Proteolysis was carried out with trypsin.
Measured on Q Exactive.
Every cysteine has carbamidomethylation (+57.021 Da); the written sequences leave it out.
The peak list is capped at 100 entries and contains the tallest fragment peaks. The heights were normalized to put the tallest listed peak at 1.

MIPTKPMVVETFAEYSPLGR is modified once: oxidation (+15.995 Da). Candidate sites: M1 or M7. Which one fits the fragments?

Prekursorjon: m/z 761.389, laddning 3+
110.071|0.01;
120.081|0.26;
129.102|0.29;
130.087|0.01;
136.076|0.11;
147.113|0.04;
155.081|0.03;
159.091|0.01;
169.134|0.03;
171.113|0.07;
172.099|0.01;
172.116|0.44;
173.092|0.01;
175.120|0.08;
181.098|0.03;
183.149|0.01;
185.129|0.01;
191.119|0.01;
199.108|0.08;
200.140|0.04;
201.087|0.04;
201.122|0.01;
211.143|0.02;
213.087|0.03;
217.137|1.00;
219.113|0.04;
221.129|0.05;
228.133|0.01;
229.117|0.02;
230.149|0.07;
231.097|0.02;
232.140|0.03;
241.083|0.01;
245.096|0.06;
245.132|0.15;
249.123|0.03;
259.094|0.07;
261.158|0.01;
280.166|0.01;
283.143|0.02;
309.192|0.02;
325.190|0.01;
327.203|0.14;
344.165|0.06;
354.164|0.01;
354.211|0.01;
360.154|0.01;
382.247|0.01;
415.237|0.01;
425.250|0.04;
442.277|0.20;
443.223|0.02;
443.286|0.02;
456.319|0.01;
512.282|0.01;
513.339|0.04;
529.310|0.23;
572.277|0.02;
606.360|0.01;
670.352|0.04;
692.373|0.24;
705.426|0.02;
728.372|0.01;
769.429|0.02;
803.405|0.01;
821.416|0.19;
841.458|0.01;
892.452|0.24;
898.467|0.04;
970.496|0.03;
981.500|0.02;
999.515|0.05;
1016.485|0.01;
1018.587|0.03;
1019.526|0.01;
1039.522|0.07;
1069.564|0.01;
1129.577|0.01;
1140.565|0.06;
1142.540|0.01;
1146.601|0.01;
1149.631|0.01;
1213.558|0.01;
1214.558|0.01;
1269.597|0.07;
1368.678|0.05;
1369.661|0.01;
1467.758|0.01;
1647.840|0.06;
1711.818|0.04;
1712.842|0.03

Agreement with b2 at 245.132 and y18++ at 1019.526 is found for M7 but not for M1. The modification sits at M7, so the peptide is MIPTKPM[Oxidation]VVETFAEYSPLGR.

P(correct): 0.99
Peak identities:
m/z 175.120: y1 +R
m/z 232.140: y2 +G
m/z 442.277: y4 +PL
m/z 529.310: y5 +S
m/z 692.373: y6 +Y
m/z 821.416: y7 +E
m/z 892.452: y8 +A
m/z 1039.522: y9 +F
m/z 1140.565: y10 +T
m/z 1368.678: y12 +VE
m/z 1467.758: y13 +V
m/z 1019.526: y18++
m/z 245.132: b2 +MI
m/z 425.250: y4-NH3
m/z 512.282: y5-NH3
m/z 803.405: y7-H2O
m/z 1647.840: y15-CH4SO
m/z 217.137: a2
m/z 171.113: int(LG)
m/z 173.092: int(AE-CO)
m/z 181.098: int(PT-H2O)
m/z 183.149: int(IP-CO)
m/z 191.119: int(FA-CO)
m/z 199.108: int(PT)
m/z 201.087: int(AE)
m/z 201.122: int(VE-CO)
m/z 211.143: int(IP)
m/z 213.087: int(ET-H2O)
m/z 219.113: int(FA)
m/z 221.129: int(TF-CO)
m/z 229.117: int(VE)
m/z 230.149: int(TK)
m/z 231.097: int(ET)
m/z 245.096: int(PM[Oxidation])
m/z 249.123: int(TF)
m/z 309.192: int(PTK-H2O)
m/z 327.203: int(PTK)
m/z 344.165: int(PM[Oxidation]V)
m/z 572.277: int(PM[Oxidation]VVE)
m/z 120.081: imm F
m/z 136.076: imm Y
Probable co-eluting peptide: KGPAPYNLEVPTYSFLEDNK, 3+, precursor 761.38. Ions: y1 147.113, y2 261.158, b4 354.211, b7 728.372, b8 841.458, b9 970.496, b10 1069.564